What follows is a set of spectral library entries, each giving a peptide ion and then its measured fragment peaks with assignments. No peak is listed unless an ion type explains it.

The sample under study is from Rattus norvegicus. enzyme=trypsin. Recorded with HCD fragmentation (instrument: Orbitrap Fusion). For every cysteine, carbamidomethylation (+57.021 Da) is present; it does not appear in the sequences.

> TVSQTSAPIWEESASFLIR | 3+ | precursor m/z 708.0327
120.081; 9 [immonium F]
159.077; 4 [internal SA]
159.092; 100 [immonium W]
173.128; 59 [a2]
175.119; 24 [y1]
183.149; 10 [internal PI-CO]
201.124; 26 [b2]
211.144; 7 [internal PI]
216.098; 14 [internal SQ]
241.082; 4 [internal EE-H2O]
259.093; 6 [internal EE]
288.202; 17 [y2]
316.128; 19 [internal WE]
317.145; 9 [internal SQT]
397.226; 9 [y7²⁺]
401.287; 15 [y3]
416.215; 4 [b4]
445.172; 10 [internal WEE]
517.262; 8 [b5]
526.265; 9 [internal PIWE]
548.357; 25 [y4]
604.290; 4 [b6]
610.801; 6 [y10-NH3²⁺]
635.387; 61 [y5]
655.308; 5 [internal PIWEE]
657.320; 32 [b7-H2O]
667.343; 5 [y11-NH3²⁺]
675.328; 18 [b7]
706.425; 45 [y6]
724.381; 10 [y12²⁺]
772.386; 6 [b8]
793.456; 84 [y7]
867.463; 18 [b9-H2O]
868.447; 10 [b9-NH3]
885.466; 21 [b9]
904.487; 10 [y8-H2O]
922.497; 89 [y8]
1033.537; 9 [y9-H2O]
1051.539; 59 [y9]
1054.531; 5 [b10-NH3]
1071.542; 5 [b10]
1237.618; 28 [y10]
1447.757; 14 [y12]
How sure: confident

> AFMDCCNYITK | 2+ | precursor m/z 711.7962
120.081; 73 [immonium F]
129.102; 8 [y1-H2O]
130.086; 8 [y1-NH3]
133.043; 3 [immonium C(cam)]
147.113; 14 [y1]
191.118; 100 [a2]
219.113; 60 [b2]
247.075; 7 [internal MD]
248.161; 34 [y2]
276.066; 4 [internal DC]
361.243; 12 [y3]
394.141; 5 [internal FMD]
438.144; 6 [internal CNY]
479.709; 12 [y7²⁺]
524.307; 7 [y4]
598.176; 4 [internal CCNY]
602.748; 7 [y9²⁺]
603.247; 8 [y9²⁺ 13C]
638.345; 12 [y5]
798.382; 25 [y6]
958.408; 33 [y7]
1073.439; 76 [y8]
1204.479; 51 [y9]
How sure: confident

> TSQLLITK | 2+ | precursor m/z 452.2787
129.102; 64 [y1-H2O]
130.086; 21 [y1-NH3]
147.113; 69 [y1]
161.092; 100 [a2]
171.077; 17 [b2-H2O]
189.087; 64 [b2]
215.140; 17 [internal IT]
216.098; 24 [internal SQ]
230.151; 12 [y2-H2O]
242.151; 15 [internal QL]
248.160; 79 [y2]
299.135; 12 [b3-H2O]
317.145; 14 [b3]
349.235; 21 [y6-H2O²⁺]
355.234; 17 [internal QLL]
361.245; 43 [y3]
442.263; 12 [internal SQLL]
474.330; 45 [y4]
587.412; 86 [y5]
697.465; 12 [y6-H2O]
698.445; 50 [y6-NH3]
715.471; 81 [y6]
784.495; 16 [y7-H2O]
802.501; 51 [y7]
How sure: fairly confident
Other candidates: TSQLLLTK - doubtful

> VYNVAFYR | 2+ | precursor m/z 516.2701
120.081; 21 [immonium F]
136.076; 87 [immonium Y]
175.119; 23 [y1]
186.124; 9 [internal NV-CO]
214.118; 5 [internal NV]
219.115; 3 [internal AF]
235.144; 68 [a2]
263.139; 23 [b2]
278.114; 12 [internal YN]
285.156; 5 [internal NVA]
321.156; 5 [y2-NH3]
338.183; 4 [y2]
377.180; 17 [b3]
468.227; 4 [y3-NH3]
485.251; 14 [y3]
556.287; 53 [y4]
655.356; 31 [y5]
752.373; 11 [y6-NH3]
769.398; 100 [y6]
915.435; 10 [y7-NH3]
932.464; 28 [y7]
How sure: confident

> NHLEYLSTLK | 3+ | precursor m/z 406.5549
110.071; 3 [immonium H]
129.102; 19 [y1-H2O]
130.086; 11 [y1-NH3]
136.076; 100 [immonium Y]
147.113; 31 [y1]
171.076; 5 [internal ST-H2O]
187.144; 6 [internal TL-CO]
189.087; 9 [internal ST]
215.138; 3 [internal TL]
215.636; 3 [y4-H2O²⁺]
224.642; 3 [y4²⁺]
235.083; 6 [b2-NH3]
242.186; 5 [y2-H2O]
252.109; 45 [b2]
260.196; 28 [y2]
284.160; 11 [internal LST-H2O]
302.169; 3 [internal LST]
348.169; 5 [b3-NH3]
361.243; 13 [y3]
365.192; 35 [b3]
430.264; 7 [y4-H2O]
448.276; 86 [y4]
466.240; 4 [a4]
477.205; 10 [b4-NH3]
494.235; 84 [b4]
543.351; 7 [y5-H2O]
561.362; 22 [y5]
639.289; 5 [b5-H2O]
640.268; 8 [b5-NH3]
724.416; 3 [y6]
How sure: confident